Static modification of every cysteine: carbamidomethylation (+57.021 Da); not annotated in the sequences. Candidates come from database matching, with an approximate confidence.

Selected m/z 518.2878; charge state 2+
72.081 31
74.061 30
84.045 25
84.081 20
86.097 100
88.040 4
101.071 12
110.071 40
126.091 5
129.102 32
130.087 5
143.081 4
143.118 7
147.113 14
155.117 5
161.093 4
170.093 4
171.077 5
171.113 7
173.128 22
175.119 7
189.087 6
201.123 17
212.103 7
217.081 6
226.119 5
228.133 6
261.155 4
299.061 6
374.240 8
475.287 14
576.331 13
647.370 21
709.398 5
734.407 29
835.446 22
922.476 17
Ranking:
1. LSTSATTNLK (prob. 0.99)
Chemical formula: C43H78N12O17
Monoisotopic mass: 1034.5608 Da
Precursor error: +0.2 ppm
Backbone bonds with an ion: 8 of 9
Observed mass: 1034.561 Da
Residues whose order the peaks leave open: N8-L9
Assignments: 74.06 -> imm T, 84.08 -> imm K-NH3, 86.10 -> imm L/I, 129.10 -> y1-H2O+, 130.09 -> y1-NH3+, 147.11 -> y1+, 161.09 -> int(ST-CO), 171.08 -> int(ST-H2O), 173.13 -> a2+, 189.09 -> int(ST), 201.12 -> b2+, 228.13 -> int(NL), 374.24 -> y3+, 475.29 -> y4+, 576.33 -> y5+, 647.37 -> y6+, 734.41 -> y7+, 835.45 -> y8+, 922.48 -> y9+

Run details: Digestion enzyme: trypsin. Analysis was carried out on Q Exactive Plus.